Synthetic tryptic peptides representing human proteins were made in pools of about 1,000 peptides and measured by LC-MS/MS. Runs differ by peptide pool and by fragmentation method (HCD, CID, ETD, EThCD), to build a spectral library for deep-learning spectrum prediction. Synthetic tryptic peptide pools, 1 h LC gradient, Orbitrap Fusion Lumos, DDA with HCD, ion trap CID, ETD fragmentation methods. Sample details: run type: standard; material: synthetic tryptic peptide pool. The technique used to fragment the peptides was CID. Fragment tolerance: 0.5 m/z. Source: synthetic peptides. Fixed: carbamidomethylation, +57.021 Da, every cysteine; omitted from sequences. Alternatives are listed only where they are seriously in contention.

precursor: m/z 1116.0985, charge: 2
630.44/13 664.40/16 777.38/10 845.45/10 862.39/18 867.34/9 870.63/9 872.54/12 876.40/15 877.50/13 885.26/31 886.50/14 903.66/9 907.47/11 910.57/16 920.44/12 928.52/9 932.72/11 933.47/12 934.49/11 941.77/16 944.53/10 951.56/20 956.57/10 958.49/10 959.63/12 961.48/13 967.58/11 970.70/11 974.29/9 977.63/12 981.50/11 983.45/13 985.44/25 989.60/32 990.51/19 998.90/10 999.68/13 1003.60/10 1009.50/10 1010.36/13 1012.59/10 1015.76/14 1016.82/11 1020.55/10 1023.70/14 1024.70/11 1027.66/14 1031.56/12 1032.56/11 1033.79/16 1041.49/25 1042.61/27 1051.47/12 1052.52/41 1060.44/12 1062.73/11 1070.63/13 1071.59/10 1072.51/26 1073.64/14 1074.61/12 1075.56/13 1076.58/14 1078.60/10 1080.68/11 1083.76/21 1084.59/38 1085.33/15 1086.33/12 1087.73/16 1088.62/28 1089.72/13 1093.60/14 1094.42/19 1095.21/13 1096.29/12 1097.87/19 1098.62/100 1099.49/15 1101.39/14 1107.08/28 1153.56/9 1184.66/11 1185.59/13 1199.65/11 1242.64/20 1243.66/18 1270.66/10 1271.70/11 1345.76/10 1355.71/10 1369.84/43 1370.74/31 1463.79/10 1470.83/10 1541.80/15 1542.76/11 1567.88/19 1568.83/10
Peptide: VLNHLSPDLPLAVTANLIDSE
Conf.: 99%
Monoisotopic mass: 2230.1845 Da
Precursor mass error: -0.9 ppm
Intensity explained: 24%
Bonds covered: 7 of 20
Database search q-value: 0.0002
Precursor neutral mass: 2230.182 Da
Cleavage: one end was not made by the enzyme
Residues the ladder does not order: V1-S6, P7-D8, P10-L11, T14-L17, I18-E21
What each peak is:
1369.84  b13
989.60  b9
1370.74  b13 M+1
885.26  b17++
1107.08  precursor-H2O++
1242.64  y12
990.51  b9 M+1
1567.88  y15
1243.66  y12 M+1
862.39  y8
664.40  b6
876.40  b8
961.48  y9
1199.65  b11
1032.56  y10
1470.83  y14 or b14
845.45  y8-NH3
1355.71  y13
1270.66  b12
1568.83  y15 M+1